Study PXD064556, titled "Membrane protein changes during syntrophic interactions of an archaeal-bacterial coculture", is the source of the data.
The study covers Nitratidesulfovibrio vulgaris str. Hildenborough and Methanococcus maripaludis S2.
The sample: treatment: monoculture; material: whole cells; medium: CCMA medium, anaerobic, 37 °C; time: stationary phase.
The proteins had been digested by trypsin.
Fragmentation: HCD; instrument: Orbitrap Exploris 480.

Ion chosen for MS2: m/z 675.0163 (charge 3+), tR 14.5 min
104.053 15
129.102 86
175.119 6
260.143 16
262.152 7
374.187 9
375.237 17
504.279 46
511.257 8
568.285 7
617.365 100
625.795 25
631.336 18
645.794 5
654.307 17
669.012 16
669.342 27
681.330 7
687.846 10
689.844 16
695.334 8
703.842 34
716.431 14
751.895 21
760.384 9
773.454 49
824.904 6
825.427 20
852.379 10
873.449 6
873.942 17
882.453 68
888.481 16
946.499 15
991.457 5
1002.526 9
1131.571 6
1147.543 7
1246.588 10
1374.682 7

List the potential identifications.
MKNFKKDENDGVIEISR
Confidence in the match: 0.99

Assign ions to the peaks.
104.053 → immonium M
175.119 → y1
260.143 → b2
262.152 → y2
374.187 → b3
375.237 → y3
504.279 → y4
511.257 → b8++
568.285 → b9++
617.365 → y5
625.795 → b10++
631.336 → b5-H2O
645.794 → b11-NH3++
654.307 → b11++
669.012 → precursor-H2O+++
669.342 → precursor-NH3+++
687.846 → y12++
695.334 → b12-NH3++
703.842 → b12++
716.431 → y6
751.895 → y13++
760.384 → b13++
773.454 → y7
824.904 → b14++
825.427 → y14++
873.449 → y15-H2O++
873.942 → y15-NH3++
882.453 → y15++
888.481 → y8
946.499 → y16++
1002.526 → y9
1131.571 → y10
1246.588 → y11
1374.682 → y12

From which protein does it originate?
Tungsten containing formylmethanofuran dehydrogenase, subunit F (fwdF, Q6LXV1, Methanococcus maripaludis), residues 1 to 17.

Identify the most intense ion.
Peak m/z 617.365 -> y5: the last 5 residues (IEISR), charge 1+.

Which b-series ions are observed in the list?
b2, b3, b8, b9, b10, b11, b12, b13 and b14.